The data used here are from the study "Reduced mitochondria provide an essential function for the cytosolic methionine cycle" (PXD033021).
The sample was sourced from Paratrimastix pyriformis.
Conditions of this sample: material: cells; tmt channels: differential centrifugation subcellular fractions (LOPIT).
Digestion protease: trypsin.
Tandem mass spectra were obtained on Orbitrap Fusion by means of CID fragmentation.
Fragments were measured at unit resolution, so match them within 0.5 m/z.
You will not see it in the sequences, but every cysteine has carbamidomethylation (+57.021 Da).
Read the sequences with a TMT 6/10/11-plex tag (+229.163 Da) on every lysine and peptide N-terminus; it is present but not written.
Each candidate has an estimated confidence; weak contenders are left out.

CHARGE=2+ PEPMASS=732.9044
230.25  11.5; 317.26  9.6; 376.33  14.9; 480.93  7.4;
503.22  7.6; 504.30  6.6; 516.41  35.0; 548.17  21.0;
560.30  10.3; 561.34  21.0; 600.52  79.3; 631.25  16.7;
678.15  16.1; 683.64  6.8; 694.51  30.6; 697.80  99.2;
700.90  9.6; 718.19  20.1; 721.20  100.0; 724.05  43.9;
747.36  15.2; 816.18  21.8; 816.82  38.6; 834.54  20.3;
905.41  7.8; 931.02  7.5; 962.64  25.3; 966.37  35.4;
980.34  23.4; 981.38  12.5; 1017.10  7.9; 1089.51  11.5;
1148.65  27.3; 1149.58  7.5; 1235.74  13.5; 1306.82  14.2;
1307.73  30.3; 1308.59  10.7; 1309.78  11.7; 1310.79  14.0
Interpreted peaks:
  376.33 y1+ +K
  561.34 y3+ +GQ
  747.36 y4+ +W
  834.54 y5+ +S
  905.41 y6+ +A
  962.64 y7+ +G
  1148.65 y8+ +W
  317.26 b1+ +S
  503.22 b2+ +W
  560.30 b3+ +G
  631.25 b4+ +A
  718.19 b5+ +S
  1089.51 b8+ +WGQ
  724.05 prec-H2O++
  1149.58 y8+ M+1
Interpretation: SWGASWGQK, 0.99
Precursor error: +1.1 ppm | Share of listed intensity explained: 28% | Cleavages seen: 7 of 8 | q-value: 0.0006 | From protein: Cysteine proteinase 3 (PAPYR_4422, A0ABQ8UKC4) | Position in protein: 293-301 | Neutral mass: 1463.794 Da